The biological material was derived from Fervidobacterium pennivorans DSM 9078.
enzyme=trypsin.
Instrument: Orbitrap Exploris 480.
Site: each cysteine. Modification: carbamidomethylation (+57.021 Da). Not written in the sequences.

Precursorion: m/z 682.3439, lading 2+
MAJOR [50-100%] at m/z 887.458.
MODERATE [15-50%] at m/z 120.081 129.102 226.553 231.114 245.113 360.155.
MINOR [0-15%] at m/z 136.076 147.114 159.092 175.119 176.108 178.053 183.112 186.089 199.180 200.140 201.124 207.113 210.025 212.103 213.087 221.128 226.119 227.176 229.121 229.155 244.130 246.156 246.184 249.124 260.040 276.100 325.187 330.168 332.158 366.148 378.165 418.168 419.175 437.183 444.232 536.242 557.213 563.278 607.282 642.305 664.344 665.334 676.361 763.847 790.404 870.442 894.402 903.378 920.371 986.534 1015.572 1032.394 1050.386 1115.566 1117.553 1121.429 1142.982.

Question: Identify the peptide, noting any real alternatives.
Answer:
#1 FTEVPNLSTEAR, very high, 99%

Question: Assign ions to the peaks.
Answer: y1 = 175.119; y2 = 246.156; y5 = 563.278; y6 = 676.361; y7 = 790.404; y8 = 887.458; y8++ = 444.232; y9 = 986.534; y10 = 1115.566; b2 = 249.124; b3 = 378.165; y6-NH3++ = 330.168; b2-H2O = 231.114; b3-H2O = 360.155; b8-H2O = 870.442; a2 = 221.128; LS-H2O internal = 183.112; LS internal = 201.124; PN internal = 212.103; PNL internal = 325.187; PNLSTE internal = 642.305; immonium F = 120.081

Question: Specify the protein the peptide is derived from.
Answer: tRNA uridine 5-carboxymethylaminomethyl modification enzyme MnmG (mnmG, H9UET2), residues 585 to 596.